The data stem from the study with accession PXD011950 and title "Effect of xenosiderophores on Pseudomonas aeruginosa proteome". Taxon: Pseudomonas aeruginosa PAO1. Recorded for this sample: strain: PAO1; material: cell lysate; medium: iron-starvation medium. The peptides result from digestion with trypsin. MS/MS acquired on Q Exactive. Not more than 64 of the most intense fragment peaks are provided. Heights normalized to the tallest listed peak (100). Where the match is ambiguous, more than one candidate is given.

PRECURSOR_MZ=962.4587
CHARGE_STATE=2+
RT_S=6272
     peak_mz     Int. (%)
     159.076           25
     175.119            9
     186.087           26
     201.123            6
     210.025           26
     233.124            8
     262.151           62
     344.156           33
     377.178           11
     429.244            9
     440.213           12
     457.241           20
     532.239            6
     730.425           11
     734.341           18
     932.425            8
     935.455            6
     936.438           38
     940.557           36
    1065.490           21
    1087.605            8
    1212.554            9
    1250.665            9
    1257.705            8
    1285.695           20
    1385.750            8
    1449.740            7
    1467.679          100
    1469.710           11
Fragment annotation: [(175.119, "y1 +R"), (730.425, "y7"), (940.557, "y9 +PI"), (1087.605, "y10 +M[Oxidation]"), (1250.665, "y11 +Y"), (1449.740, "y14 +GAA"), (1257.705, "y12-CH4SO"), (1385.750, "y14-CH4SO")]
Best candidate: AGDAC[Carbamidomethyl]GAAYM[Oxidation]PIGTLLGNR (90%)
Modifications: carbamidomethylation on C5 and oxidation on M10; Monoisotopic mass: 1922.8979 Da; Error: +2.6 ppm; Explained intensity: 17%; Bonds covered: 6 of 18; Observed mass: 1922.903 Da; Order not fixed by the main ion series: A1-C5, G6-A8, P11-I12, G13-N18